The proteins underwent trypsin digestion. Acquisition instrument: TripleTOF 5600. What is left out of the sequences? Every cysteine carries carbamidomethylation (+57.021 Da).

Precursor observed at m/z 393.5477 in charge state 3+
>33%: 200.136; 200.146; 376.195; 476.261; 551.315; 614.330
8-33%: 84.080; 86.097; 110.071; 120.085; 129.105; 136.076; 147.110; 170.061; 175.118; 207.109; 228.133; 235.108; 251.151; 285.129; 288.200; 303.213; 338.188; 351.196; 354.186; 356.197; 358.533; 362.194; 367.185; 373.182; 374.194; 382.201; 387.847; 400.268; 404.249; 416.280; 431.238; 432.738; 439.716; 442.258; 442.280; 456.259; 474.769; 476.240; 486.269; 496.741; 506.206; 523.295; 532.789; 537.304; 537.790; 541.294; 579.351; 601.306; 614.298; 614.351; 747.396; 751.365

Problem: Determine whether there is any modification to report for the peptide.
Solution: None.

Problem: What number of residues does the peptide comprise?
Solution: Peptide length = 11 residues.

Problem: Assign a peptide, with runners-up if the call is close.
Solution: {"NISLHGDGPLR": 0.99}

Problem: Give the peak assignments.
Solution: 175.118 [y1+], 288.200 [y2+], 442.280 [y4+], 614.330 [y6+], 376.195 [y7++], 432.738 [y8++], 476.261 [y9++], 532.789 [y10++], 228.133 [b2+], 367.185 [y7-H2O++], 200.136 [a2+], 86.097 [immonium L/I], 110.071 [immonium H]

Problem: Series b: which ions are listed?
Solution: b2.

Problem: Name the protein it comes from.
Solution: Proline-, glutamic acid- and leucine-rich protein 1 (PELP1, Q8IZL8), residues 355 to 365.